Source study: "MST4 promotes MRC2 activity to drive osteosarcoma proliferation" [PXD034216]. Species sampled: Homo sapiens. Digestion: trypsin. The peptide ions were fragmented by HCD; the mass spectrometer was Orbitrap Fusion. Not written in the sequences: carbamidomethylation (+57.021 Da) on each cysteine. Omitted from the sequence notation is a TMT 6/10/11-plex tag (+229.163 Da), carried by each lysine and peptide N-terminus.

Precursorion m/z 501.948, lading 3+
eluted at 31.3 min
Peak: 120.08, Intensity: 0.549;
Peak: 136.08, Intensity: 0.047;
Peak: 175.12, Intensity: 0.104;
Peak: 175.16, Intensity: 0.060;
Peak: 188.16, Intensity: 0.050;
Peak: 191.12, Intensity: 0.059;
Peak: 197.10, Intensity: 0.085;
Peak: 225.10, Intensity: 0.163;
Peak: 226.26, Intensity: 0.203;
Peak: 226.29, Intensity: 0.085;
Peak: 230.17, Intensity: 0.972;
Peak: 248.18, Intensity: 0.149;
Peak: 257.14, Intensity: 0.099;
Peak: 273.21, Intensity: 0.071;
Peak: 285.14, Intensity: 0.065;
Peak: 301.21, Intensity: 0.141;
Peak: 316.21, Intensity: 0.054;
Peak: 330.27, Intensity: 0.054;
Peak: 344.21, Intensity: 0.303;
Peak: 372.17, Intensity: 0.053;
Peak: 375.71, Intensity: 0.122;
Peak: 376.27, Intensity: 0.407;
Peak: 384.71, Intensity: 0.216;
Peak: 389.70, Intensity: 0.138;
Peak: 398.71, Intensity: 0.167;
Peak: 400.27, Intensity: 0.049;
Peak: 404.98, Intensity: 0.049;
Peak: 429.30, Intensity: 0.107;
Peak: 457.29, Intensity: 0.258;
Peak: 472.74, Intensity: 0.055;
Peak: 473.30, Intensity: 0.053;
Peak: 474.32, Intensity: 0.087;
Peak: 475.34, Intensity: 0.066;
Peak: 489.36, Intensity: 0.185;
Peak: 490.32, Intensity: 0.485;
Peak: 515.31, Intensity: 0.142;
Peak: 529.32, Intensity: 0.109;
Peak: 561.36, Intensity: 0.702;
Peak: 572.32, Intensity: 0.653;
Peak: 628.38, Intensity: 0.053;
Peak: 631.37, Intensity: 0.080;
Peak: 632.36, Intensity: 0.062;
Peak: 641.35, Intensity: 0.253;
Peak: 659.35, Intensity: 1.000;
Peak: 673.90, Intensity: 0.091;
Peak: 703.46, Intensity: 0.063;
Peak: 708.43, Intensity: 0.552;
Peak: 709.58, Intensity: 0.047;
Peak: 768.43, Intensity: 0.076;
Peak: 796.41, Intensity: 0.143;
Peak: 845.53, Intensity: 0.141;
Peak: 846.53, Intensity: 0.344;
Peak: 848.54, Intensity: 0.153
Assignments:
| m/z | ion |
|---|---|
| 659.35 | b4 |
| 230.17 | tag ion |
| 561.36 | y3 |
| 572.32 | b3 |
| 708.43 | y4 |
| 120.08 | immonium F |
| 490.32 | y2 |
| 376.27 | y1 |
| 344.21 | b1 |
| 457.29 | b2 |
| 641.35 | b4-H2O |
| 398.71 | b5^2+ |
| 225.10 | int. SH |
| 796.41 | b5 |
| 389.70 | b5-H2O^2+ |
| 429.30 | a2 |
| 197.10 | int. SH-CO |
Hits:
  NIN[Deamidated]SHFANK | 0.99
Molecular formula: C61[13C]8H108N16[15N]2O19
Theoretical neutral mass: 1502.8247 Da
Share of listed intensity explained: 66%
Backbone bonds with an ion: 8 of 8
From protein: Centromere/kinetochore protein zw10 homolog (ZW10, O43264)
Measured neutral mass: 1502.822 Da
Order taken from the database: none